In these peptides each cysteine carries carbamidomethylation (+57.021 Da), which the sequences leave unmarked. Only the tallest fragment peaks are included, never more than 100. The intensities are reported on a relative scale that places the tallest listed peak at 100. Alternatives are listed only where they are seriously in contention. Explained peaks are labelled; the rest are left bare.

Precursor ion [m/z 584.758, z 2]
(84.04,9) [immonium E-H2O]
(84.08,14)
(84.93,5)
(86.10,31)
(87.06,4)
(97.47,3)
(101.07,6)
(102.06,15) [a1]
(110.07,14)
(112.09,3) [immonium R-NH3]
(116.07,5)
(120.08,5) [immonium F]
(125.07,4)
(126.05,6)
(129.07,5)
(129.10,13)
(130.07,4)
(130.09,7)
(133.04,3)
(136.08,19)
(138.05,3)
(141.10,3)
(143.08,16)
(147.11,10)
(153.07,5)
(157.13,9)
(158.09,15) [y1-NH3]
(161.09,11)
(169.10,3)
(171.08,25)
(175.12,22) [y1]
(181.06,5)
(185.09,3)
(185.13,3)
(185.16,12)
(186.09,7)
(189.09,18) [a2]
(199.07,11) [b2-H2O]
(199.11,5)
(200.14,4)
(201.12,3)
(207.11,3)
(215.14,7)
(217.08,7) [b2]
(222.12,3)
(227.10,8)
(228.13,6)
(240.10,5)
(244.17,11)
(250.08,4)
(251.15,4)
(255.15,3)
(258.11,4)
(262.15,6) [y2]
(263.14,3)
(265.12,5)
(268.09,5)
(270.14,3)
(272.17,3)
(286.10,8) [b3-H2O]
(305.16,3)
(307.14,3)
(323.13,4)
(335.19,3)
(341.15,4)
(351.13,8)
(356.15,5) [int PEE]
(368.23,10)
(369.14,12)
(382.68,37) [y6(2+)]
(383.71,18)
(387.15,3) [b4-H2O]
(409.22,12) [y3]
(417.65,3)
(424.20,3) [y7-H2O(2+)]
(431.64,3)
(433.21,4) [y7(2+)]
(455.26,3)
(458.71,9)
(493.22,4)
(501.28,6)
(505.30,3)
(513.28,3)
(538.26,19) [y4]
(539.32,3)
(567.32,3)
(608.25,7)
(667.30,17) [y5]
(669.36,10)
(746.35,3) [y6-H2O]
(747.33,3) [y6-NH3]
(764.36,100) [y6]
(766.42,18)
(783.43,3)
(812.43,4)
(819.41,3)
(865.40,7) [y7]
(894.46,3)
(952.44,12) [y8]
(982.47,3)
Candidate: ESSTPEEFSR
Conf.: very strong
Modifications: none; Theoretical neutral mass: 1167.5044 Da; Explained intensity: 41%; Backbone bonds with an ion: 8 of 9; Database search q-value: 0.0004; From protein: Citron Rho-interacting kinase (Cit, P49025); Location: 1368-1377; Taxon: Mus musculus; Measured neutral mass: 1167.501 Da; Order not fixed by the main ion series: E1-S2

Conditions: The sample derives from Mus musculus. The sample: genotype: wild type. Cleavage enzyme: trypsin. MS instrument: Q Exactive Plus | fragmentation: HCD.